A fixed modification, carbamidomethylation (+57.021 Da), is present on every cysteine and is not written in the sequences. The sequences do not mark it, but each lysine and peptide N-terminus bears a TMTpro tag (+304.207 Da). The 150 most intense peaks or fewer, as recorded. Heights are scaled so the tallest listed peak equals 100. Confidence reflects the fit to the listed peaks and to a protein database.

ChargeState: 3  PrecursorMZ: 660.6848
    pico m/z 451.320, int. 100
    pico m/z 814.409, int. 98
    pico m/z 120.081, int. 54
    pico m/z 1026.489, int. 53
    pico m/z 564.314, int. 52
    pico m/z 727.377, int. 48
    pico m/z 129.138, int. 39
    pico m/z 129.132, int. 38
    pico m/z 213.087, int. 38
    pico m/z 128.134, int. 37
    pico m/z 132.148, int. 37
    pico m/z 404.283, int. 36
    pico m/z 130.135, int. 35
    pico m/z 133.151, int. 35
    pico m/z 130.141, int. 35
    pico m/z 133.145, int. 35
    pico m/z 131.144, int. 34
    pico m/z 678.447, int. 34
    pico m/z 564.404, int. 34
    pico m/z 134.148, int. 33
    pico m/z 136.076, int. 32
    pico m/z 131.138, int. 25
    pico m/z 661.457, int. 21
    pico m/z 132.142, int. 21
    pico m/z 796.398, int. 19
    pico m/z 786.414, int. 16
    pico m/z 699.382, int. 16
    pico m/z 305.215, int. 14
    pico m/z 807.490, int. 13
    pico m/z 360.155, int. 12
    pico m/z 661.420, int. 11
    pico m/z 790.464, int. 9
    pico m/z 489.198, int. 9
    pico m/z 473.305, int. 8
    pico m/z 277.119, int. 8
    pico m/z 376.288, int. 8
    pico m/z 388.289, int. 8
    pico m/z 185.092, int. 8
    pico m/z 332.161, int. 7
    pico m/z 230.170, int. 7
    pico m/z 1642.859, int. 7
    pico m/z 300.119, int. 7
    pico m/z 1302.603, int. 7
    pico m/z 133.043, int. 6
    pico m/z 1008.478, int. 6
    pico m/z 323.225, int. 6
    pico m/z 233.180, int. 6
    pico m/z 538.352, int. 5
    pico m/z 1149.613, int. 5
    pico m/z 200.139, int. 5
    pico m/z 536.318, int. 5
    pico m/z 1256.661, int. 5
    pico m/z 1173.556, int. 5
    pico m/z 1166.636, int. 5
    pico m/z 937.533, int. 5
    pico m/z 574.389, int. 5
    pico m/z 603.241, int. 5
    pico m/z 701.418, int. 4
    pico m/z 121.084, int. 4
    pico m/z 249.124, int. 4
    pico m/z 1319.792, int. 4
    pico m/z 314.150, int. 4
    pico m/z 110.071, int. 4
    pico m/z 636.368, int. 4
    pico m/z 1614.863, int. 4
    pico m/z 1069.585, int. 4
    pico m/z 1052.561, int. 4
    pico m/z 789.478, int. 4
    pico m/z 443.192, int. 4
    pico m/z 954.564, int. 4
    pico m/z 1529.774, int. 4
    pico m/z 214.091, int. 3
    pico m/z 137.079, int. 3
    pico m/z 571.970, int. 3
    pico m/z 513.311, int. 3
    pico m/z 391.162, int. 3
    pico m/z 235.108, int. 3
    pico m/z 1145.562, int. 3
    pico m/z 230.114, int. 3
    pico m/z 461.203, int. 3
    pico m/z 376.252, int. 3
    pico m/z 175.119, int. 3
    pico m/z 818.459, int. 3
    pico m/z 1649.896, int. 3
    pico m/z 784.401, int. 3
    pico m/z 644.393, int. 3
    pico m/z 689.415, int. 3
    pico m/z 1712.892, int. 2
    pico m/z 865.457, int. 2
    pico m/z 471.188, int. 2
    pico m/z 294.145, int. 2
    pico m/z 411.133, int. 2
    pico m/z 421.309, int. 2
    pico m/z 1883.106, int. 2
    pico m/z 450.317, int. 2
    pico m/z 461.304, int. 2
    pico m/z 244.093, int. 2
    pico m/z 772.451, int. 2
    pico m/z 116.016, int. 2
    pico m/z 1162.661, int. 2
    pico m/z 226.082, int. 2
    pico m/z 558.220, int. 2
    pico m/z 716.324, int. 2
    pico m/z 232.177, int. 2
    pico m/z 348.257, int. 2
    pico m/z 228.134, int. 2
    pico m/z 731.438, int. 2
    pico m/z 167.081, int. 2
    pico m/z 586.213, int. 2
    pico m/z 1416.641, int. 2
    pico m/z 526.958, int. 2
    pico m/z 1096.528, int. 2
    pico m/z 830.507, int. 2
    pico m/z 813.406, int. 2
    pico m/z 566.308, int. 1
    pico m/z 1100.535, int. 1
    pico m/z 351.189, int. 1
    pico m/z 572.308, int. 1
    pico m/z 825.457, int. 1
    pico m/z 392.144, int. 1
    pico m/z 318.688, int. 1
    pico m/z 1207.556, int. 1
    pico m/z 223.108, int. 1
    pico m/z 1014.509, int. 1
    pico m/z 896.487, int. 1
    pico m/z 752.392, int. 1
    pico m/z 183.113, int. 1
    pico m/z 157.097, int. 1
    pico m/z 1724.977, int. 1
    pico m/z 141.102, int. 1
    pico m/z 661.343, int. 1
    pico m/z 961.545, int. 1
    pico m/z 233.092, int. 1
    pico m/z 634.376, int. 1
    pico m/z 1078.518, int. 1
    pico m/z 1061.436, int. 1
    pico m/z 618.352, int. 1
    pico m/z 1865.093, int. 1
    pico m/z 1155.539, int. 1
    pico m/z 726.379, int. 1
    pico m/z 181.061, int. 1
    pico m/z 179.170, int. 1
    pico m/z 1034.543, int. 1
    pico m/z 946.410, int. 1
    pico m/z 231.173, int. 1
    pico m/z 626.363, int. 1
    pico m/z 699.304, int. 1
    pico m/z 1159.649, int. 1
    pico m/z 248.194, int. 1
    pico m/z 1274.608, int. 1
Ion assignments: y1 at 451.320, y2 at 564.404, y3 at 678.447, y4 at 807.490, y5 at 954.564, y6 at 1069.585, y7 at 1166.636, b1 at 404.283, b2 at 564.314, b3 at 727.377, b4 at 814.409, b6 at 1026.489, b7 at 1173.556, b8 at 1302.603, b9 at 1416.641, y4-H2O at 789.478, y4-NH3 at 790.464, y5-NH3 at 937.533, y6-NH3 at 1052.561, y7-NH3 at 1149.613, b4-H2O at 796.398, b6-H2O at 1008.478, b7-H2O at 1155.539, a1 at 376.288, a2 at 536.318, a3 at 699.382, a4 at 786.414, a7 at 1145.562, a8 at 1274.608, int SP-CO at 157.097, int SP-H2O at 167.081, int SP at 185.092, int NL-CO at 200.139, int PD at 213.087, int EN-H2O at 226.082, int NL at 228.134, int EN at 244.093, int FE-CO at 249.124, int FE at 277.119, int SPD at 300.119, int PDF at 360.155, int FEN at 391.162, int DFE at 392.144, int CYS at 411.133, int PDFE at 489.198, int PDFEN at 603.241, int PDFENL at 716.324, immonium F at 120.081, immonium C(cam) at 133.043, immonium Y at 136.076, intact tag at 305.215, reporter at 128.134, reporter at 129.132, reporter at 129.138, reporter at 130.135, reporter at 130.141, reporter at 131.138, reporter at 131.144, reporter at 132.142, reporter at 132.148, reporter at 133.145, reporter at 133.151, reporter at 134.148, immonium F 13C at 121.084, immonium Y 13C at 137.079, int PD 13C at 214.091
Leading candidate: VCYSPDFENLK
How sure: 99%
Alternative assignments: -
PTMs: only the fixed ones | Backbone bonds with an ion: 10 of 10

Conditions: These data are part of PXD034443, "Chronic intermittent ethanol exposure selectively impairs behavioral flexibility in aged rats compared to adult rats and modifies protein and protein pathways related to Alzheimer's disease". The sample was sourced from Rattus norvegicus. Recorded for this sample: material: hippocampus; time: aged (70 weeks old at start); tmt mix: ethanol gavage and water gavage rats; fraction: 3. The proteins had been digested by trypsin. Measurements were performed with Q Exactive HF as the instrument.